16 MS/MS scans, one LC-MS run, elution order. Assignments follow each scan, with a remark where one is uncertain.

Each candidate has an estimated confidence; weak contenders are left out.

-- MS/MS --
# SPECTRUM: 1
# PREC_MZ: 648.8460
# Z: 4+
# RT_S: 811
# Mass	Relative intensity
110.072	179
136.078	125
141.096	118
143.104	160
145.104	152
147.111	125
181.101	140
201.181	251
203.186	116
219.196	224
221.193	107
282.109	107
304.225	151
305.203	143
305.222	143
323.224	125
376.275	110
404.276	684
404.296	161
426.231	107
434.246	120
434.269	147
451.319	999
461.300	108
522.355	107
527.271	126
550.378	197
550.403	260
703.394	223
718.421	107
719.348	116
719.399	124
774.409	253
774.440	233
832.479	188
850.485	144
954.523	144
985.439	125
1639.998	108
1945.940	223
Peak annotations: [(451.319, "y1"), (550.378, "y2"), (850.485, "y5"), (404.276, "b1"), (703.394, "b4"), (774.440, "b5"), (832.479, "y5-H2O"), (954.523, "b7-H2O"), (426.231, "int. PTVQ")]
Peptide: (itraq8)-VPDSAPTVQTGGVTQDGQVK(itraq8)
Estimated confidence: 0.90

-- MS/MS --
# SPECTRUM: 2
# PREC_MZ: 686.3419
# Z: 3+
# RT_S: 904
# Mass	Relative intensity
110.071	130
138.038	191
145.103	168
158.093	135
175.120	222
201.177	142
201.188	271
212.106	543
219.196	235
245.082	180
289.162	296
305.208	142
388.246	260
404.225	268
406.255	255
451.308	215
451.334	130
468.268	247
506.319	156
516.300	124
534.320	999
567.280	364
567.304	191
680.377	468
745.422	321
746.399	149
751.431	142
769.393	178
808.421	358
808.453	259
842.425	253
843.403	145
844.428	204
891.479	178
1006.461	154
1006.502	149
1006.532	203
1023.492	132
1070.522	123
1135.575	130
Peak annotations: [(175.120, "y1"), (404.225, "y4"), (567.280, "y5"), (680.377, "y6"), (808.421, "y8"), (406.255, "b1"), (534.320, "b2"), (745.422, "b4"), (158.093, "y1-NH3"), (1006.502, "y10-CH4SO"), (516.300, "b2-H2O"), (506.319, "a2")]
Peptide: (itraq8)-TQPNIEDM(ox)GALYSAAR
Estimated confidence: 0.99

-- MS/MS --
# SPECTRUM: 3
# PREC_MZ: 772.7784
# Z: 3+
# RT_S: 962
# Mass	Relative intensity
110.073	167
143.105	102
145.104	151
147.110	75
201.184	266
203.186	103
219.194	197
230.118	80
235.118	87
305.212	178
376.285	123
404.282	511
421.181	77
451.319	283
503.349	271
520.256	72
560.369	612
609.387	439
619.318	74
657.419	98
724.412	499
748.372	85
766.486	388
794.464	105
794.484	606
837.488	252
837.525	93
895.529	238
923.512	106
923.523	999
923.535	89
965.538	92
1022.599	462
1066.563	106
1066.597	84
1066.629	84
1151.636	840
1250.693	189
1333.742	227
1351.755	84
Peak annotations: [(451.319, "y1"), (609.387, "y3"), (724.412, "y4"), (837.488, "y5"), (965.538, "y6"), (1066.597, "y7"), (404.282, "b1"), (503.349, "b2"), (560.369, "b3"), (657.419, "b4"), (794.484, "b5"), (923.523, "b6"), (1022.599, "b7"), (1151.636, "b8"), (1250.693, "b9"), (1351.755, "b10"), (1333.742, "b10-H2O"), (376.285, "a1"), (766.486, "a5"), (895.529, "a6"), (235.118, "int. PH"), (421.181, "int. GPHE"), (110.073, "imm. H"), (305.212, "tag ion")]
Peptide: (itraq8)-VVGPHEVEVTQLDGTK(itraq8)
Estimated confidence: 0.99

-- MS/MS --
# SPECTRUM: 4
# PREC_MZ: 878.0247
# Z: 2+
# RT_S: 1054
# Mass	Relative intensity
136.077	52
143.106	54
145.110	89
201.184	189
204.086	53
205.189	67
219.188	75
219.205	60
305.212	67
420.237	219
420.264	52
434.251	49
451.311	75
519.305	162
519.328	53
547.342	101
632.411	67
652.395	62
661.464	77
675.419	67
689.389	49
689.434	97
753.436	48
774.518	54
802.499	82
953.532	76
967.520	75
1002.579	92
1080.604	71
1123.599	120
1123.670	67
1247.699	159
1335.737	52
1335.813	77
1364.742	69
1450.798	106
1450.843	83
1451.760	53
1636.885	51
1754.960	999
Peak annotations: [(451.311, "y1"), (652.395, "y4"), (753.436, "y5"), (953.532, "y7"), (420.237, "b1"), (519.305, "b2"), (802.499, "b5"), (1002.579, "b7"), (1247.699, "b10"), (305.212, "tag ion")]
Peptide: (itraq8)-DVIGIAETGSGK(itraq8)
Estimated confidence: 0.99

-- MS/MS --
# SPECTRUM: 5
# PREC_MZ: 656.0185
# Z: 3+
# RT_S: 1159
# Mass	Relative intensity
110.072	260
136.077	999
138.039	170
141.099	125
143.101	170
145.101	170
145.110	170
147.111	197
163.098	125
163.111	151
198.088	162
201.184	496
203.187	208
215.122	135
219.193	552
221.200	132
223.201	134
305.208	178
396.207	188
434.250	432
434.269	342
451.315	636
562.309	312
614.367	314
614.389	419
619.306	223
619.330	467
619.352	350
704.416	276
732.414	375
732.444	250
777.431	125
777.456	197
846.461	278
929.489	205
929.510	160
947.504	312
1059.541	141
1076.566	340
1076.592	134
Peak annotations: [(451.315, "y1"), (614.389, "y2"), (777.456, "y3"), (434.250, "b1"), (562.309, "b2"), (619.330, "b3"), (732.414, "b4"), (846.461, "b5"), (947.504, "b6"), (1076.566, "b7"), (929.489, "b6-H2O"), (1059.541, "b7-NH3"), (704.416, "a4"), (136.077, "imm. Y")]
Peptide: (itraq8)-EQGLNTELYYK(itraq8)
Estimated confidence: 0.99

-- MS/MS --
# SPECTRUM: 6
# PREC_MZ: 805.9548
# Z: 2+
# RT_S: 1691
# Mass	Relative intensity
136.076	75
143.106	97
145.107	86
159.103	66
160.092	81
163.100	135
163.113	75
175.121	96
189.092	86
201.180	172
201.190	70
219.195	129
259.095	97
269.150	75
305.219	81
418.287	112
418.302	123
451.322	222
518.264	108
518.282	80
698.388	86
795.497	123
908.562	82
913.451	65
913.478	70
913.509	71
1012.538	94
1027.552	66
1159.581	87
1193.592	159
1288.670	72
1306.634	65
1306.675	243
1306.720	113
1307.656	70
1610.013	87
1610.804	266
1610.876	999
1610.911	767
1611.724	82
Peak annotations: [(175.121, "y1"), (518.264, "y4"), (1193.592, "y10"), (418.302, "b1"), (1610.876, "prec")]
Peptide: (itraq8)-LFSVVQDQQSR
Estimated confidence: 0.90

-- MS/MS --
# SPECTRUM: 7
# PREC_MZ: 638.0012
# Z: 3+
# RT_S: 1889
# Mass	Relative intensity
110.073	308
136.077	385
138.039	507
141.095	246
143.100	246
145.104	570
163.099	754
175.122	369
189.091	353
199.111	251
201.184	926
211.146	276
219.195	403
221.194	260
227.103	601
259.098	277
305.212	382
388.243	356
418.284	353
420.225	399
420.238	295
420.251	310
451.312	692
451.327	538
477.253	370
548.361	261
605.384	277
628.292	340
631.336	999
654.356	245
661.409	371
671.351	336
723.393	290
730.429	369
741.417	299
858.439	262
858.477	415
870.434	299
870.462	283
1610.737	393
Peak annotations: [(175.122, "y1"), (671.351, "y5"), (870.434, "y7"), (420.238, "b1"), (477.253, "b2"), (631.336, "b4"), (858.477, "b6"), (305.212, "tag ion")]
Peptide: (itraq8)-DGPGVQIAAQTFTFR
Estimated confidence: 0.99

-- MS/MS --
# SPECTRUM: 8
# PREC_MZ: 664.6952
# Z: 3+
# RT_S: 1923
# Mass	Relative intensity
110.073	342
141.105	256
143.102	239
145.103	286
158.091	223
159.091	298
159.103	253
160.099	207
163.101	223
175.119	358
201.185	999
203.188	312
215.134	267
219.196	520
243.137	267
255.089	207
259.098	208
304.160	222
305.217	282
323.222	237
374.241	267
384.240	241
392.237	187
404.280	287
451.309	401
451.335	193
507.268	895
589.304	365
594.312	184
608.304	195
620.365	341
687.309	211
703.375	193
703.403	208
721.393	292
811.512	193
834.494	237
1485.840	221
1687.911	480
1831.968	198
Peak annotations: [(175.119, "y1"), (304.160, "y2"), (589.304, "y4"), (1485.840, "y12"), (392.237, "b1"), (507.268, "b2"), (620.365, "b3"), (721.393, "b4"), (834.494, "b5"), (158.091, "y1-NH3"), (687.309, "y5-NH3"), (703.403, "b4-H2O")]
Peptide: (itraq8)-SDITLIELVDERER
Estimated confidence: 0.99

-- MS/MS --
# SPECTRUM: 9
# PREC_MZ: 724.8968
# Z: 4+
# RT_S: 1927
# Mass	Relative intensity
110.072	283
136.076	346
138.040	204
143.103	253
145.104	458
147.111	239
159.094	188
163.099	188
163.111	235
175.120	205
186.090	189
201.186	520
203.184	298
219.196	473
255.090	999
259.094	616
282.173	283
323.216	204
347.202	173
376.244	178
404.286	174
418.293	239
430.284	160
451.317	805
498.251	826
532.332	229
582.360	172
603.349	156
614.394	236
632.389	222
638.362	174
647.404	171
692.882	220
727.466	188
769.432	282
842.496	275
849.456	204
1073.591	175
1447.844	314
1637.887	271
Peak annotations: [(175.120, "y1"), (430.284, "y4"), (614.394, "y6"), (727.466, "y7"), (842.496, "y8"), (1073.591, "y10"), (692.882, "b7(2+)"), (1637.887, "b10")]
Peptide: (itraq8)-K(itraq8)AVETSC(cam)PGVVSC(cam)ADILALAAR
Estimated confidence: 0.90

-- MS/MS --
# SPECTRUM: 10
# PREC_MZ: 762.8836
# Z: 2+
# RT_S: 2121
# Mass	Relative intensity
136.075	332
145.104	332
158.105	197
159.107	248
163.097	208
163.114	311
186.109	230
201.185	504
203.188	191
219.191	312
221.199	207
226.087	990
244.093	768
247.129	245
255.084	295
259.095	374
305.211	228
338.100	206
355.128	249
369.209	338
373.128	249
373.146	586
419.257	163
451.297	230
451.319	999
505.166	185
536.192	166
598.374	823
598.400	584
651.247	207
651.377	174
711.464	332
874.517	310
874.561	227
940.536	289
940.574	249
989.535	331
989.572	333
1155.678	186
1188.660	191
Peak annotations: [(451.319, "y1"), (598.374, "y2"), (711.464, "y3"), (874.517, "y4"), (989.572, "y5"), (244.093, "b2"), (373.128, "b3"), (536.192, "b4"), (226.087, "b2-H2O"), (355.128, "b3-H2O"), (136.075, "imm. Y"), (305.211, "tag ion")]
Peptide: (ac)-SNEYDYLFK(itraq8)
Estimated confidence: 0.99

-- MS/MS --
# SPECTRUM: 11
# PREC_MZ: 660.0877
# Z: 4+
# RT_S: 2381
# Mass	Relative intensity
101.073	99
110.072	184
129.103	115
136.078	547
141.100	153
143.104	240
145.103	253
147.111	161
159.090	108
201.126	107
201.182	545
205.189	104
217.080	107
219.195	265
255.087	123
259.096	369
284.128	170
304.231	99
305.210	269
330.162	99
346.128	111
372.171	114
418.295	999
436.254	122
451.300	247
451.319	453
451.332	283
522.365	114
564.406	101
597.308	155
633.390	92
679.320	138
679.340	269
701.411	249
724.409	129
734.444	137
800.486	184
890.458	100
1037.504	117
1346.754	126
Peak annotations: [(451.319, "y1"), (724.409, "y4"), (418.295, "b1"), (701.411, "b4"), (800.486, "b5"), (330.162, "int. ISE"), (136.078, "imm. Y"), (305.210, "tag ion")]
Peptide: (itraq8)-LPGEVISEEYSLEYGTDK(itraq8)
Estimated confidence: 0.90

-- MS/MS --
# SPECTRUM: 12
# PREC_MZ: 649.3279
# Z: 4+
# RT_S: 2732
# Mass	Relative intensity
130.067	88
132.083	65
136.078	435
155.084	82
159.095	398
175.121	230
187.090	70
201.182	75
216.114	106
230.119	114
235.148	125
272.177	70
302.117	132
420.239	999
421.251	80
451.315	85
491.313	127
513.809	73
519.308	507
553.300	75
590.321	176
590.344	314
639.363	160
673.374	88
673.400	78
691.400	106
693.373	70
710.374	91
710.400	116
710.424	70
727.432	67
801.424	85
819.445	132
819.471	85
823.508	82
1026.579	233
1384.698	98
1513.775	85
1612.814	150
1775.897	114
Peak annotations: [(175.121, "y1"), (727.432, "y6"), (1026.579, "y8"), (1384.698, "y11"), (1513.775, "y12"), (1612.814, "y13"), (1775.897, "y14"), (420.239, "b1"), (519.308, "b2"), (590.344, "b3"), (691.400, "b4"), (819.445, "b5"), (639.363, "y5-NH3"), (710.400, "y6-NH3"), (673.374, "b4-H2O"), (491.313, "a2"), (136.078, "imm. Y"), (159.095, "imm. W")]
Peptide: (itraq8)-DVATQYVEGWDWIAPIRDR
Estimated confidence: 0.99

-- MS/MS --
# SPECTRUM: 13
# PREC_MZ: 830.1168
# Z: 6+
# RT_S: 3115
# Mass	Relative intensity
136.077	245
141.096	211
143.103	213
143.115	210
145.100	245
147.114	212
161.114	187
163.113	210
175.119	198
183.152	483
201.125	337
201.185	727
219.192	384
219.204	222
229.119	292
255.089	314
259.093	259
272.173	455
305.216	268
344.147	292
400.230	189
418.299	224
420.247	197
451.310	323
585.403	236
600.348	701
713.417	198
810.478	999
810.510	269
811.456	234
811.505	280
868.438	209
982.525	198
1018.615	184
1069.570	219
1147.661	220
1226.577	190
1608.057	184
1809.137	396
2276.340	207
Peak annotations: [(175.119, "y1"), (272.173, "y2"), (400.230, "y3"), (600.348, "y5"), (713.417, "y6"), (810.478, "y7"), (982.525, "y9"), (1226.577, "y11"), (585.403, "b2(2+)"), (1608.057, "b6"), (1809.137, "b8"), (1018.615, "b10(2+)"), (1147.661, "b12(2+)"), (2276.340, "b12-H2O")]
Peptide: (itraq8)-K(itraq8)K(itraq8)PVEISNLNEEVGDAVEDLDDVAEQDEGDPISLQPR
Estimated confidence: 0.90

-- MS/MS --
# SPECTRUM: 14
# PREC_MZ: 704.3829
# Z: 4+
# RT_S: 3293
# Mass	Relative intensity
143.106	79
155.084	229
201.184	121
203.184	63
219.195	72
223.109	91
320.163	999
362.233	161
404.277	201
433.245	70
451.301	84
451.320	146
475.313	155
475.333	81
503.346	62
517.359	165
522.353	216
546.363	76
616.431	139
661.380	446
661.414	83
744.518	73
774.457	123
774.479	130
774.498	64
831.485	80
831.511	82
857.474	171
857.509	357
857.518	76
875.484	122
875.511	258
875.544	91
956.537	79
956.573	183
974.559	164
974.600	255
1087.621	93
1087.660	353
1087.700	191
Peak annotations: [(451.320, "y1"), (661.380, "b4"), (774.457, "b5")]
Peptide: (itraq8)-AGDILSELGFTDDEVISIALK(itraq8)
Estimated confidence: 0.60
Competing matches: (itraq8)-VLVMLEEYC(cam)NAHETARAAK(itraq8) via the M+1 peak, 0.15; something else, 0.25
The fragments do not clearly separate these candidates.

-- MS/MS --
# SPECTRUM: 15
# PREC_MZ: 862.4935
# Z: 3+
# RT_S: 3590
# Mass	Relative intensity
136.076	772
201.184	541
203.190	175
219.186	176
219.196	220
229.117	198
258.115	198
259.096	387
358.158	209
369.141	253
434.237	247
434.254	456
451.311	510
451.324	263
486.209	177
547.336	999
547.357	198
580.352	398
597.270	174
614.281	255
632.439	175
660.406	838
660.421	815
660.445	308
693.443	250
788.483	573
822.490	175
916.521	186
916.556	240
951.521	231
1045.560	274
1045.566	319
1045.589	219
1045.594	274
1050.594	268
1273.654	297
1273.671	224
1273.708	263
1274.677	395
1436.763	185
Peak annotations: [(451.324, "y1"), (580.352, "y2"), (693.443, "y3"), (822.490, "y4"), (951.521, "y5"), (1050.594, "y6"), (434.254, "b1"), (547.336, "b2"), (660.421, "b3"), (788.483, "b4"), (916.556, "b5"), (1045.589, "b6"), (1273.708, "b8"), (1436.763, "b9"), (632.439, "a3"), (229.117, "int. LD"), (358.158, "int. ELD"), (136.076, "imm. Y")]
Peptide: (itraq8)-ELIQQELDYVVEELEK(itraq8)
Estimated confidence: 0.99

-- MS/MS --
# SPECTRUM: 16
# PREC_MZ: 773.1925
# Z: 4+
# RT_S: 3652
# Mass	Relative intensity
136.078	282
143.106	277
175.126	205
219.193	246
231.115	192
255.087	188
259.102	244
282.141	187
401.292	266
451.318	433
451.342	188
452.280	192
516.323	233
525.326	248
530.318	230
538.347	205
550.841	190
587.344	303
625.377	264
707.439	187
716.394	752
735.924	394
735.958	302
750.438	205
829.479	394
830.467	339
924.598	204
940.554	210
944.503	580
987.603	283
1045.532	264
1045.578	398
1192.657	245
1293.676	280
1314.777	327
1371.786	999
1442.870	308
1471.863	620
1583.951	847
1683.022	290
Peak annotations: [(401.292, "y3"), (516.323, "y4"), (587.344, "y5"), (716.394, "y6"), (829.479, "y7"), (944.503, "y8"), (1045.532, "y9"), (1293.676, "y11"), (987.603, "b3"), (550.841, "b4(2+)"), (1314.777, "b6"), (1371.786, "b7"), (1583.951, "b9"), (1683.022, "b10"), (940.554, "b12-H2O(2+)"), (136.078, "imm. Y")]
Peptide: (itraq8)-K(itraq8)YSLVDGVLVNTFTDLEADLIR
Estimated confidence: 0.99

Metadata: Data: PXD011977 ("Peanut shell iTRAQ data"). The sample derives from Arachis hypogaea. Sample details: run type: fraction series; material: shell; extract: high-pH reversed-phase peptide fraction; itraq channels: mixed treatment conditions. Enzymatic digestion was performed using trypsin. Measurements were performed with TripleTOF 5600 as the instrument.